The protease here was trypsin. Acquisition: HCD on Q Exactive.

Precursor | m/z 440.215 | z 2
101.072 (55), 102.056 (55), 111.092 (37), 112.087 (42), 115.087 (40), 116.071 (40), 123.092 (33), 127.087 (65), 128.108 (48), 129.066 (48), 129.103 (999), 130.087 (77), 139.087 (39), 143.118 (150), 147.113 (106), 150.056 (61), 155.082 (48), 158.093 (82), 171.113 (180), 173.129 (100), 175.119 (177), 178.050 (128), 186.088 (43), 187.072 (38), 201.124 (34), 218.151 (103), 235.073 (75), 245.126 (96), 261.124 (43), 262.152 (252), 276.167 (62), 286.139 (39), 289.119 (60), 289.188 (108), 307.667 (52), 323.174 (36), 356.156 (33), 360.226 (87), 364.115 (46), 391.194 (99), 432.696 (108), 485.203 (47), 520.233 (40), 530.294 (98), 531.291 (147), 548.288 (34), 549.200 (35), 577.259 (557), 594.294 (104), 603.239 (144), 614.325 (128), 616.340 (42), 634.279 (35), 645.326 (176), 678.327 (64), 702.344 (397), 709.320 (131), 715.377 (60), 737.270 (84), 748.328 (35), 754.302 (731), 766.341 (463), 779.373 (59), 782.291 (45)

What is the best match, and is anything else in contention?
LGDSM[Oxidation]AAAK
Match probability: 99%

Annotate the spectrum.
147.113: y1
218.151: y2
289.188: y3
360.226: y4
594.294: y6
709.320: y7
766.341: y8
171.113: b2
286.139: b3
129.103: y1-H2O
130.087: y1-NH3
201.124: y2-NH3
530.294: y6-CH4SO
645.326: y7-CH4SO
702.344: y8-CH4SO
748.328: y8-H2O
143.118: a2

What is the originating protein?
Uncharacterized protein (D9Q98_001862, A0A9D4TV81), residues 130 to 138.

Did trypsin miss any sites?
No missed sites.